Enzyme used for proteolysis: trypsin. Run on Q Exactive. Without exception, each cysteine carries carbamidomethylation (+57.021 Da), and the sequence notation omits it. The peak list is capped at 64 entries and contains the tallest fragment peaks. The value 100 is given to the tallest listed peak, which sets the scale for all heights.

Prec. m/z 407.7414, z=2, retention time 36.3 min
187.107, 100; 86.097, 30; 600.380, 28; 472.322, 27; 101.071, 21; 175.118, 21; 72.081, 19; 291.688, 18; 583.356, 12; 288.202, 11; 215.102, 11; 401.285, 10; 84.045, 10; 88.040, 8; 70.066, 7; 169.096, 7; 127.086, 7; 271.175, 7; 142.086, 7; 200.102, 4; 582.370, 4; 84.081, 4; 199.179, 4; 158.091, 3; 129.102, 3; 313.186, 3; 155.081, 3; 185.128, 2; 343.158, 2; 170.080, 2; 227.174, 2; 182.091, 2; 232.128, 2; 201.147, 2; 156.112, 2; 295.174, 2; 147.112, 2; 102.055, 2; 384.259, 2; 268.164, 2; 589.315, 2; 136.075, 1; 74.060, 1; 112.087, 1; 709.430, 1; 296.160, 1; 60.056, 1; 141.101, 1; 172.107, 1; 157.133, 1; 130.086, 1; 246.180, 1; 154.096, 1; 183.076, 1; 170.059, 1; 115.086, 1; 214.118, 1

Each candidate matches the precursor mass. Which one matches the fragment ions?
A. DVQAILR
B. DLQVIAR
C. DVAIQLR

DVQAILR, choice A. The matched b and y ions number 7 for A, 1 for B and 4 for C.

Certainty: firm
Ion assignments: 72.081 imm V; 84.045 imm Q-NH3; 86.097 imm L/I; 88.040 a(1); 101.071 imm Q; 112.087 imm R-NH3; 157.133 internal AI-CO; 158.091 y(1)-NH3; 172.107 internal QA-CO; 175.118 y(1); 185.128 internal AI; 187.107 a(2); 199.179 internal IL-CO; 200.102 internal QA; 215.102 b(2); 227.174 internal IL; 271.175 y(2)-NH3; 288.202 y(2); 313.186 internal QAI; 343.158 b(3); 384.259 y(3)-NH3; 401.285 y(3); 472.322 y(4); 583.356 y(5)-NH3; 600.380 y(5)